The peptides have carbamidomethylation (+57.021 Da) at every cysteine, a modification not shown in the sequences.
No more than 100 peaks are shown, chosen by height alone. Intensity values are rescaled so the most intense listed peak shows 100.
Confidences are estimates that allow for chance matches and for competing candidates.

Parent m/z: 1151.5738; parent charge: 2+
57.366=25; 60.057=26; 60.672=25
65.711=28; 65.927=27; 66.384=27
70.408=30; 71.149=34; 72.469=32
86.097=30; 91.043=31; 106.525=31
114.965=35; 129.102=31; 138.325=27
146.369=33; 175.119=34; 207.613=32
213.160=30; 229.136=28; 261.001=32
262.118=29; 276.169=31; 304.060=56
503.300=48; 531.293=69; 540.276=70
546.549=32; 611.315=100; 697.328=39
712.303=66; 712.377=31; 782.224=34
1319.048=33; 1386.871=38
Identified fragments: y1 (175.12); y2 (276.17); y4 (540.28); y5 (611.32); b5 (531.29); a5 (503.30); imm. L/I (86.10)
Assignment: LGFNVSNPSDLETAFVATYTR
Posterior probability: 90%
Theoretical neutral mass: 2301.1277 Da
Matched intensity: 29%
Cleavages seen: 5 of 20
Taxon: Cryptococcus neoformans
Observed mass: 2301.133 Da
Order taken from the database: L1-V5, S6-V16, T18-Y19

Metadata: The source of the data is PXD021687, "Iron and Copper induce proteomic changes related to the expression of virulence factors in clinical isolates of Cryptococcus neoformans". Biological source: Cryptococcus neoformans VNI. The study asks how combined iron and copper exposure changes the cytoplasmic proteome of two clinical isolates of Cryptococcus neoformans var. grubii VNI with high and low pathogenicity. Each isolate was grown in minimal medium with or without 50 µM iron plus 500 µM copper, in four biological replicates, and the conditions were compared by label-free quantitative proteomics. enzyme=trypsin. Mass spectrometer used: Q Exactive HF.